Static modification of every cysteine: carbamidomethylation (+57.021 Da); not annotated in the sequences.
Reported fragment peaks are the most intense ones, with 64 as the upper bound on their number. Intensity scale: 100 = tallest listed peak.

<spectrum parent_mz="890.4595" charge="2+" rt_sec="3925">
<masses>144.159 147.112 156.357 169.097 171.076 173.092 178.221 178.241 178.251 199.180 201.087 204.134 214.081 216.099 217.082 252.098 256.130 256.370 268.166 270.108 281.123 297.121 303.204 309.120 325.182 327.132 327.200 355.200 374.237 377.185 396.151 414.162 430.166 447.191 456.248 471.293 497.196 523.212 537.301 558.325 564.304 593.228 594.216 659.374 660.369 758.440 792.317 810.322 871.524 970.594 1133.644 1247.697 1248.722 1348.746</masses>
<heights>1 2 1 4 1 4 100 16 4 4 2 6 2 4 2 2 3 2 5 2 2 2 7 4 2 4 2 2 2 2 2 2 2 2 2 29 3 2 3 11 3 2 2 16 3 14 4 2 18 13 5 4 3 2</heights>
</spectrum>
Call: EASGSTNYVLVTSPAVGK (confidence 99%)
Mass error: -0.3 ppm | Intensity explained: 47% | Observed mass: 1778.904 Da | Cleavage: one end was not made by the enzyme | Residues the ladder does not order: E1-A2, S3-S5, N7-Y8
Fragment ions: 147.112 (y(1)); 169.097 (internal PA); 173.092 (a(2)); 201.087 (b(2)); 204.134 (y(2)); 216.099 (internal TN); 256.130 (internal SPA); 268.166 (internal PAV); 270.108 (b(3)-H2O); 303.204 (y(3)); 327.132 (b(4)-H2O); 355.200 (internal SPAV); 374.237 (y(4)); 414.162 (b(5)-H2O); 471.293 (y(5)); 558.325 (y(6)); 659.374 (y(7)); 758.440 (y(8)); 792.317 (b(8)-H2O); 810.322 (b(8)); 871.524 (y(9)); 970.594 (y(10)); 1247.697 (y(12)); 1348.746 (y(13))

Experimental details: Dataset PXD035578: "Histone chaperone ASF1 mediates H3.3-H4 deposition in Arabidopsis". The sample comes from Arabidopsis thaliana. The sample: strain: Col-0; method: IP-MS, 140 min gradient, Orbitrap. Digest: trypsin. Frag. method: HCD.